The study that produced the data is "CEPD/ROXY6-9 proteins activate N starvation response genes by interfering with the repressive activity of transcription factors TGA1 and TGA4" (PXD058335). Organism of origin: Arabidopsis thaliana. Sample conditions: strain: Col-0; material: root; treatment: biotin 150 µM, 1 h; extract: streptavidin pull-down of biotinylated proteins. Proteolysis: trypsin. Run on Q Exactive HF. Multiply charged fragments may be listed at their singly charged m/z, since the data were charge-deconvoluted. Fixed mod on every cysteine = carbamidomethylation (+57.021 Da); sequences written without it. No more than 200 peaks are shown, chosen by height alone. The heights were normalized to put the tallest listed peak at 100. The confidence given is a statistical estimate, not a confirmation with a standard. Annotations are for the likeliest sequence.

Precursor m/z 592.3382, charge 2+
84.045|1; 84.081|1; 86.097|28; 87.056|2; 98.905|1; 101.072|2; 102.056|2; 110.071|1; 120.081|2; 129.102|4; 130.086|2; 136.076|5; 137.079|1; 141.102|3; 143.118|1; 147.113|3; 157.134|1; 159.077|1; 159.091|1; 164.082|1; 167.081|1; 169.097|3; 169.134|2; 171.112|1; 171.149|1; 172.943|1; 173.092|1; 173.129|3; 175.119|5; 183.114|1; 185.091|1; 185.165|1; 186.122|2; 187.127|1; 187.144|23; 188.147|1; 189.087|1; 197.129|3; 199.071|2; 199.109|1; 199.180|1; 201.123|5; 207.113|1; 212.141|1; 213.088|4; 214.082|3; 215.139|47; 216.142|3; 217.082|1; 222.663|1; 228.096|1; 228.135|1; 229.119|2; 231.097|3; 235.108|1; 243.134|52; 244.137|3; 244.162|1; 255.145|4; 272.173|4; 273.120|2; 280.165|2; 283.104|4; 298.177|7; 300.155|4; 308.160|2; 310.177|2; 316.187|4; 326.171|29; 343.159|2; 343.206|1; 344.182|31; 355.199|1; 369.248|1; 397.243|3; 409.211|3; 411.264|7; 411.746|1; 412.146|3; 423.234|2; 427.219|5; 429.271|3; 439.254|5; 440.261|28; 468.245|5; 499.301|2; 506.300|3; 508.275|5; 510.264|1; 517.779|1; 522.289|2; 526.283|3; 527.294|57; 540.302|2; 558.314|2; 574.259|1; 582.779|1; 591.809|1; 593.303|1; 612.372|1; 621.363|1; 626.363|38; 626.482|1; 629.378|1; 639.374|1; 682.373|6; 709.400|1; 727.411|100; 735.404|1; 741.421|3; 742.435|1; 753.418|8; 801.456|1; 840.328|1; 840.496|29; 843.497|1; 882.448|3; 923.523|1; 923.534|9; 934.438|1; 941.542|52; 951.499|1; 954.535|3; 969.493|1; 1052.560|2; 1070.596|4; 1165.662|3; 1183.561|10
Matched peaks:
* 175.12 = y1 +R
* 272.17 = y2 +P
* 343.21 = y3 +A
* 440.26 = y4 +P
* 527.29 = y5 +S
* 626.36 = y6 +V
* 727.41 = y7 +T
* 840.50 = y8 +I
* 941.54 = y9 +T
* 243.13 = b2 +LE
* 344.18 = b3 +T
* 558.31 = b5 +IT
* 255.15 = y2-NH3
* 423.23 = y4-NH3
* 510.26 = y5-NH3
* 709.40 = y7-H2O
* 355.20 = y7-H2O++
* 411.75 = y8-H2O++
* 923.53 = y9-H2O
* 326.17 = b3-H2O
* 439.25 = b4-H2O
* 540.30 = b5-H2O
* 639.37 = b6-H2O
* 215.14 = a2
* 316.19 = a3
* 141.10 = int PA-CO
* 167.08 = int SP-H2O
* 169.10 = int PA
* 173.13 = int TV-CO
* 183.11 = int TV-H2O
* 185.09 = int SP
* 201.12 = int TV
* 213.09 = int ET-H2O
* 231.10 = int ET
* 84.05 = imm. E-H2O
* 86.10 = imm. L/I
* 102.06 = imm. E
* 216.14 = a2 M+1
* 244.14 = b2 M+1
Top hit: LETITVSPAPR
Probability correct: 99%
Matched intensity: 74%; Bond coverage: 9 of 10; Neutral mass: 1182.662 Da